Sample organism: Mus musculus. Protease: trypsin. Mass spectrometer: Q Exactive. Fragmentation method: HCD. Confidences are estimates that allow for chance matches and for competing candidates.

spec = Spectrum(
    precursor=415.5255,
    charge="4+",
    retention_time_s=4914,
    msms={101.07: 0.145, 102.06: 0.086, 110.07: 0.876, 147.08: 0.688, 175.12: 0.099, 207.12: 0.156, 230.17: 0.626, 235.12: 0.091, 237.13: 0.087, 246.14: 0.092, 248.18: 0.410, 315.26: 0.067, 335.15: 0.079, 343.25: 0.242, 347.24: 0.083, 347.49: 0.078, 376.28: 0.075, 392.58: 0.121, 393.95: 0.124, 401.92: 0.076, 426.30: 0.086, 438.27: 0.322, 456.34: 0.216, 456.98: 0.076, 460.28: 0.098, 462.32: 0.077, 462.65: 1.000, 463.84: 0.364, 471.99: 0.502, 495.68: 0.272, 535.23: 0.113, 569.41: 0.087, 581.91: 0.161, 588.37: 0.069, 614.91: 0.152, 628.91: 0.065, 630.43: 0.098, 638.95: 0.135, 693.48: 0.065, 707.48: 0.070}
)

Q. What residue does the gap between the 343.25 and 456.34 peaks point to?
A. Difference 113.09, in line with leucine or isoleucine (L/I) (residue mass 113.08).

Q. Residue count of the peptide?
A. Number of residues: 10.

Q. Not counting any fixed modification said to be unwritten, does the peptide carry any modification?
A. Yes, it is modified: a TMT 6/10/11-plex tag on the N-terminus and a TMT 6/10/11-plex tag on K4.

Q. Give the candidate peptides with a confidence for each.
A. [TMT6plex]-LILK[TMT6plex]PRPHVQ (99%)

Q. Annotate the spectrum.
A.
| m/z | ion |
|---|---|
| 147.08 | y1 |
| 246.14 | y2 |
| 343.25 | b1 |
| 456.34 | b2 |
| 463.84 | b4(2+) |
| 393.95 | b6(3+) |
| 638.95 | b7(2+) |
| 426.30 | b7(3+) |
| 707.48 | b8(2+) |
| 471.99 | b8(3+) |
| 581.91 | b6-NH3(2+) |
| 315.26 | a1 |
| 207.12 | PH-CO internal |
| 235.12 | PH internal |
| 237.13 | HV internal |
| 101.07 | immonium Q |
| 110.07 | immonium H |
| 230.17 | tag ion |